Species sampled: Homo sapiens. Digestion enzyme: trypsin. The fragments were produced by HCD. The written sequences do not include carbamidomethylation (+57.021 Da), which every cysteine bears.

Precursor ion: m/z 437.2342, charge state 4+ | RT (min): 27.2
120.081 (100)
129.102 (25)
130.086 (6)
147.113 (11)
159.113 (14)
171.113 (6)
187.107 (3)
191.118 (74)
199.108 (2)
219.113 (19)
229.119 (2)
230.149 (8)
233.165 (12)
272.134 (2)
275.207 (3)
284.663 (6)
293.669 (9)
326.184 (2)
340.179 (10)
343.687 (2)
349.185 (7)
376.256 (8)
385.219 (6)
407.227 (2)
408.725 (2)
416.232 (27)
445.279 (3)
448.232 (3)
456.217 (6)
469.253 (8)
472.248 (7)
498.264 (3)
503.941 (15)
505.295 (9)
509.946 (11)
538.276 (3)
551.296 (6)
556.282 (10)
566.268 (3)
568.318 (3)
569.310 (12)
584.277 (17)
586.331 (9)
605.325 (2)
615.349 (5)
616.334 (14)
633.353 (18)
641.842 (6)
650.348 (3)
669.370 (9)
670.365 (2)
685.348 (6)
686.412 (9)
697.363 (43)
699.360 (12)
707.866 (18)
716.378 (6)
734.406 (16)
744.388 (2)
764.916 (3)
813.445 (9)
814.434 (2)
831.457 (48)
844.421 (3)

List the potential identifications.
AFLDRPSQPTQETKK (0.99)

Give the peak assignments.
120.08 immonium F
129.10 y1-18
130.09 y1-17
147.11 y1
171.11 internal-PT-28
191.12 a2
199.11 internal-PT
219.11 b2
229.12 internal-LD
230.15 internal-TK
272.13 internal-DR
275.21 y2
376.26 y3
385.22 internal-LDR
407.23 y7-18^2
416.23 y7^2
456.22 internal-DRPS
469.25 internal-RPSQ
472.25 y12^3
505.30 y4
509.95 y13^3
615.35 y5-18
616.33 y5-17
633.35 y5
641.84 y11-17^2
650.35 y11^2
685.35 internal-PTQETK
699.36 y12-17^2
707.87 y12^2
734.41 y6
813.45 y7-18
814.43 y7-17
831.46 y7

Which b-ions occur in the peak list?
b2.

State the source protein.
Thioredoxin-interacting protein (TXNIP, Q9H3M7), residues 127 to 141.